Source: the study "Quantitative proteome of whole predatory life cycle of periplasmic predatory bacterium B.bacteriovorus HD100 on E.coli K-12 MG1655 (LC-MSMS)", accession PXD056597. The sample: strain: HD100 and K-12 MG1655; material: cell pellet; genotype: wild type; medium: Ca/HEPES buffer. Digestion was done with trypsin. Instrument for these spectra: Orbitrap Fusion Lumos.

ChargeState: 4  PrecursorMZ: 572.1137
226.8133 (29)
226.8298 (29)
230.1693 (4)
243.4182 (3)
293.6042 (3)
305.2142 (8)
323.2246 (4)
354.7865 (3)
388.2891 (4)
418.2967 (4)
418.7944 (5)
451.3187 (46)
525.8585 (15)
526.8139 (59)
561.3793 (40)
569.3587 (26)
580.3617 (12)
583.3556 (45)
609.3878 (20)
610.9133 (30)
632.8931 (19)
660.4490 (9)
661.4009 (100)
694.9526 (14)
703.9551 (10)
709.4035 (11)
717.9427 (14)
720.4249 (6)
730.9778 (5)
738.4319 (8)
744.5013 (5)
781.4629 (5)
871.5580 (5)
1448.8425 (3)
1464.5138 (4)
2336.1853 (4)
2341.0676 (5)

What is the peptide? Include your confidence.
(tmtpro)-K(tmtpro)VLTAVVSAVEEK(tmtpro) [almost certain]

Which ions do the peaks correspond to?
451.32	y1
580.36	y2
709.40	y3
418.79	b2 2+
525.86	b4 2+
561.38	b5 2+
610.91	b6 2+
660.45	b7 2+
694.95	b8-H2O 2+
305.21	tag ion

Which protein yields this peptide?
Protein BatD (batD, Q6MJI6), residues 648 to 660.

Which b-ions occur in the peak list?
b2, b4, b5, b6 and b7.

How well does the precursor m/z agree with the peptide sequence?
m/z (calc) = 572.1120; error = +3.0 ppm.